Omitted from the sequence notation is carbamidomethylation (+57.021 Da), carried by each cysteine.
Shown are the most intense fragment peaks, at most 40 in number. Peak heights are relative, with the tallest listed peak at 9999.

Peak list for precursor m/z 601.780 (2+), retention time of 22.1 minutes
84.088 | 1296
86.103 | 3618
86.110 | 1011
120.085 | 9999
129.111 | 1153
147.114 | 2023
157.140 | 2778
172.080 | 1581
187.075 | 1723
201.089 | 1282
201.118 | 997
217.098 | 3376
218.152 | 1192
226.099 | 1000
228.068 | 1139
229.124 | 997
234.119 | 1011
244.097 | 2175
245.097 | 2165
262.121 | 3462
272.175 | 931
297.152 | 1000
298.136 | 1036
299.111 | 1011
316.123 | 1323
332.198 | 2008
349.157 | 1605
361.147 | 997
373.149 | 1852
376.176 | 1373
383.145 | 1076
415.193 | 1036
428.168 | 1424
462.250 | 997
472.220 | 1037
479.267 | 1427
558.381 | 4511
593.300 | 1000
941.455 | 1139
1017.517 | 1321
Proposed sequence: FNGGSFNFNAK
Probability correct: 99%
Other candidates: none
Chemical formula: C55H75N15O16
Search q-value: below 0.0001
Observed mass: 1201.545 Da
Order not fixed by the main ion series: F1-N2, G3-F6
Peak labels:
ion	m/z
y1 +K	147.114
y2 +A	218.152
y3 +N	332.198
y4 +F	479.267
y5 +N	593.300
y5++	297.152
y9	941.455
b2 +FN	262.121
y4-NH3	462.250
b2-NH3	245.097
a1	120.085
a2	234.119
internal NGGS	316.123
internal SFN	349.157

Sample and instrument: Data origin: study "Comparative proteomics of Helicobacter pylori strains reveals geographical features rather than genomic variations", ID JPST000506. The study profiles the whole proteomes of 7 Helicobacter pylori strains by LC-MS/MS. It searches the data against a non-redundant tryptic peptide database built from 52 sequenced H. pylori genomes, so that strains without a sequenced genome can also be analysed. Strains are clustered by proteome profile and compared with genome-based clustering, and phosphorylation sites are identified. Experimental condition: organism: Helicobacter pylori. The peptides result from digestion with trypsin.